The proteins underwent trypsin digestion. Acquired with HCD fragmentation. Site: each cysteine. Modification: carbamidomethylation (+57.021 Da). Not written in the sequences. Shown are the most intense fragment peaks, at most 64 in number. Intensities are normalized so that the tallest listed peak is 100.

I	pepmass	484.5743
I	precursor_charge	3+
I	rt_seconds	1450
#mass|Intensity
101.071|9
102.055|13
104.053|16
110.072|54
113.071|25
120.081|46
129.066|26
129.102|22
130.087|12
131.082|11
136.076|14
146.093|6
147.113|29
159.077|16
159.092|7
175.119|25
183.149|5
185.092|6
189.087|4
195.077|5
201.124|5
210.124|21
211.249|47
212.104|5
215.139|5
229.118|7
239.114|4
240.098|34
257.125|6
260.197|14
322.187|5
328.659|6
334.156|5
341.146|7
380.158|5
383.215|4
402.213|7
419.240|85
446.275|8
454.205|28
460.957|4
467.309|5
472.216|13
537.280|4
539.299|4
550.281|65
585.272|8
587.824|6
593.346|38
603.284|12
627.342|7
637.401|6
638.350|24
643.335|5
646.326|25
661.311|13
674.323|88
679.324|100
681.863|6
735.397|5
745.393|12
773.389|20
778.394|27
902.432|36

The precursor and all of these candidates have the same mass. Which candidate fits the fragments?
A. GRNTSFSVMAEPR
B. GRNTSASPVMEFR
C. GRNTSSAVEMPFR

C
Match counts for b and y ions: 2 for A, 4 for B and 11 for C.

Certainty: 0.99
Peaks accounted for: 679.324 = y5, 674.323 = b7, 419.240 = y3, 550.281 = y4, 120.081 = Imm-F, 902.432 = b9, 778.394 = y6, 646.326 = a7, 175.119 = y1, 210.124 = y3(2+), 773.389 = b8, 104.053 = Imm-M, 159.077 = int SA, 661.311 = y5-H2O, 102.055 = Imm-E, 745.393 = a8, 603.284 = b6, 131.082 = int SA-CO, 585.272 = b6-H2O, 402.213 = y3-NH3, 229.118 = int VE, 328.659 = b7-H2O(2+), 201.124 = int VE-CO, 322.187 = y2, 189.087 = int TS